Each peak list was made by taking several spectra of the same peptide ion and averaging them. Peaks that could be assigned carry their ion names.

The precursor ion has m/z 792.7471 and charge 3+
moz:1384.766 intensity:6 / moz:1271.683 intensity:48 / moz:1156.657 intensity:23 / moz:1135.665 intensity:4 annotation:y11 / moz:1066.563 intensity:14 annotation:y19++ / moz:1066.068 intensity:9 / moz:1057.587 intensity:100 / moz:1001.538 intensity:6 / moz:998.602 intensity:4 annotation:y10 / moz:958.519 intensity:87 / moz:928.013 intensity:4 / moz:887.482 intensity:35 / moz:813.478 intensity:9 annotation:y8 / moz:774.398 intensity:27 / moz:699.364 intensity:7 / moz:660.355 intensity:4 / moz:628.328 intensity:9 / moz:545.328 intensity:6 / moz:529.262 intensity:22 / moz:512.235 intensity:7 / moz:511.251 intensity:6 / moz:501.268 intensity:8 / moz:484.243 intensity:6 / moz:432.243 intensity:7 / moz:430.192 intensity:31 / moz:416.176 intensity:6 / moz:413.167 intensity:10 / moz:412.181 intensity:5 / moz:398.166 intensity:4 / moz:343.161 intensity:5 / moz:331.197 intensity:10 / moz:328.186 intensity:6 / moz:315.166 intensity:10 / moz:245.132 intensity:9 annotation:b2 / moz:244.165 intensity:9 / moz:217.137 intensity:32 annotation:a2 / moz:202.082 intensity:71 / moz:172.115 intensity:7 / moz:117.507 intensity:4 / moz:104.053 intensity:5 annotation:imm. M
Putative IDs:
1. MIEFDN[Deamidated]LTYLHGKPQGTGLLK: 60%

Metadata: The sample analysed here came from Escherichia coli. Precursor fragmentation: HCD.